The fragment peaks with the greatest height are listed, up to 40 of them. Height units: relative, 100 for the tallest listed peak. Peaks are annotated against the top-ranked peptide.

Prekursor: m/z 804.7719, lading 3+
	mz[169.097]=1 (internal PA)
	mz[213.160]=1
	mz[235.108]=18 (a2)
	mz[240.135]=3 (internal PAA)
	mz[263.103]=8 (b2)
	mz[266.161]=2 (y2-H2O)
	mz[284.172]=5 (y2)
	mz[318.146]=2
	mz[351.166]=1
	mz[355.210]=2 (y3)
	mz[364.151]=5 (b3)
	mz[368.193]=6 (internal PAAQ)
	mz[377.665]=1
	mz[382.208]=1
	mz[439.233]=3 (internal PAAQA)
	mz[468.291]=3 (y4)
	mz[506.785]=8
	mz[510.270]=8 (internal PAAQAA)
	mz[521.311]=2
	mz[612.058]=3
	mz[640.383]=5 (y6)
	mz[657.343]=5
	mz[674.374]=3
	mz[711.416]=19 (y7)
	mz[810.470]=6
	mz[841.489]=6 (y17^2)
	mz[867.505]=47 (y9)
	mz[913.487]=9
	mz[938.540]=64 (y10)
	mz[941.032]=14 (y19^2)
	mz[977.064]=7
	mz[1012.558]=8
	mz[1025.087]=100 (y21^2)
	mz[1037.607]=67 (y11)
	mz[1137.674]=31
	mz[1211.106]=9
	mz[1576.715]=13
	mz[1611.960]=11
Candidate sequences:
  DFTPAAQAAFQKVVAGVATALAHK	almost certain
Elemental formula: C110H174N30O31; Precursor mass error: -0.9 ppm

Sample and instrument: This one is from Mus musculus. Dentaries cleaned, crushed, HCl-demineralised; pellet resuspended in ammonium bicarbonate/DTT/urea, trypsin digested; nano-LC C18 120 min gradient on Q Exactive, DDA top-10, label-free spectral counting. Sample details: strain: CBB6F1; material: mandible (dentary); genotype: wild type; treatment: post-mortem at 21 °C; time: 24 h post-mortem. Enzymatic digestion was performed using trypsin. Spectrometer: Q Exactive.